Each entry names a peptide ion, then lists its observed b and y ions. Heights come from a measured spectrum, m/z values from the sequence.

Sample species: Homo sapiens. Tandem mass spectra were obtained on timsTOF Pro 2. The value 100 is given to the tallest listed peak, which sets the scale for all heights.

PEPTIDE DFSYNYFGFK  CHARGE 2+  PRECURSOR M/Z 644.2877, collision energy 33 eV
263.103|39 b(2),
294.181|20 y(2),
350.135|23 b(3),
351.203|73 y(3),
498.271|100 y(4),
627.241|10 b(5),
661.334|54 y(5),
775.377|84 y(6),
790.304|17 b(6),
938.441|45 y(7),
1025.473|37 y(8)

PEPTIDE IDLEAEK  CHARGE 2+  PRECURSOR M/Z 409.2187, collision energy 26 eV
229.118|42 b(2),
276.155|45 y(2),
347.193|59 y(3),
476.235|32 y(4),
542.282|19 b(5),
589.319|63 y(5),
704.346|100 y(6)

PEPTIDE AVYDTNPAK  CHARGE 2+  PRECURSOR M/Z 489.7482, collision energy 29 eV
218.150|23 y(2),
315.203|100 y(3),
334.176|8 b(3),
429.246|16 y(4),
530.293|77 y(5),
645.320|73 y(6),
808.384|97 y(7)

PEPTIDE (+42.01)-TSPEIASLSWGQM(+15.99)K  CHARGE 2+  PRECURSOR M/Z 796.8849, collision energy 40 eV
294.148|62 y(2),
328.150|45 b(3),
422.207|37 y(3),
457.193|92 b(4),
479.228|81 y(4),
570.277|100 b(5),
641.314|67 b(6),
665.308|59 y(5),
728.346|11 b(7),
752.340|99 y(6),
865.424|83 y(7),
952.456|66 y(8),
1023.493|67 y(9),
1136.577|38 y(10),
1265.620|41 y(11)

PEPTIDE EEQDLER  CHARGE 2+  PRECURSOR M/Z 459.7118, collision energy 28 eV
259.092|21 b(2),
304.162|44 y(2),
417.246|100 y(3),
532.273|73 y(4),
660.331|91 y(5),
789.374|47 y(6)

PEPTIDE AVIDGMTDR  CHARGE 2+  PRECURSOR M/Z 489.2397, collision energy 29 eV
284.197|5 b(3),
391.194|11 y(3),
456.245|2 b(5),
522.234|11 y(4),
579.255|40 y(5),
694.282|100 y(6),
807.367|56 y(7),
906.435|5 y(8)